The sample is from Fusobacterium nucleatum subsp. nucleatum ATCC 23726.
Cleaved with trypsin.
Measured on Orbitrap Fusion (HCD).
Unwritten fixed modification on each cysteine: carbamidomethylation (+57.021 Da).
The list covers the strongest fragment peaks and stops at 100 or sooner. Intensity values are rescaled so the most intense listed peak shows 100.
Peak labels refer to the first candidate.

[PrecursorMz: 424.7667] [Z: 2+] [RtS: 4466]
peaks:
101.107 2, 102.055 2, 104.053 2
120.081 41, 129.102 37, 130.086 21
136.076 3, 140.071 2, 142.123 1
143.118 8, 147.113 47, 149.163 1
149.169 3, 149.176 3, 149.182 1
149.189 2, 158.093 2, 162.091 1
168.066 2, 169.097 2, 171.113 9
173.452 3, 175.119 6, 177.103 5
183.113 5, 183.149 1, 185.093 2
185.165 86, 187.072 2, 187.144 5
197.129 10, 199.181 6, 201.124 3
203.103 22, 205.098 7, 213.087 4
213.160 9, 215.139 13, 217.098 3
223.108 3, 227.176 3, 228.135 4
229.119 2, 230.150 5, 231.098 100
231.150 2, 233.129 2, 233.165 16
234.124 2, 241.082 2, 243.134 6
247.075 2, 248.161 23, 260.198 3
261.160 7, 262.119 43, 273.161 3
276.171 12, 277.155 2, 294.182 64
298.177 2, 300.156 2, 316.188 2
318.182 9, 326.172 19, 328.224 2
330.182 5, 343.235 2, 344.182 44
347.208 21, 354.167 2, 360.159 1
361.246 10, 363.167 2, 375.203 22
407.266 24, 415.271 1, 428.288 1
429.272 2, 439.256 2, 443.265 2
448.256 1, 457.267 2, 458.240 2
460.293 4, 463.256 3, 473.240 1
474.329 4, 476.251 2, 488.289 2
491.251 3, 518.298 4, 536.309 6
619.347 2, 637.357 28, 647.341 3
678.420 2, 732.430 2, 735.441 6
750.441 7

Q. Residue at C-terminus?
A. Residue: lysine (K).

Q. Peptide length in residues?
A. Number of residues: 8.

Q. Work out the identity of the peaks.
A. 101.107 Imm-K, 120.081 Imm-F, 129.102 y(1)-H2O, 130.086 y(1)-NH3, 143.118 a(2), 147.113 y(1), 171.113 b(2), 228.135 b(3), 230.150 y(2)-H2O, 248.161 y(2), 262.119 int. GGF, 318.182 int. GFL, 328.224 int. LIT, 343.235 y(3)-H2O, 347.208 a(4), 361.246 y(3), 375.203 b(4), 460.293 a(5), 474.329 y(4), 488.289 b(5), 678.420 y(6), 735.441 y(7)

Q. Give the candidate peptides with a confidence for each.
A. LGGFLITK
Chance of being right: 0.99

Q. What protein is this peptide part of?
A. Transcriptional regulator, MarR family (HMPREF0397_1266, D5RDI1), residues 4 to 11.

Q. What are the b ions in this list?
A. b2, b3, b4 and b5.

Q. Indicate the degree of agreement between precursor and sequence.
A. Taking 424.7656 as the calculated m/z, the error equals +2.5 ppm.

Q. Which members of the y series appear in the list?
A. y1, y2, y3, y4, y6 and y7.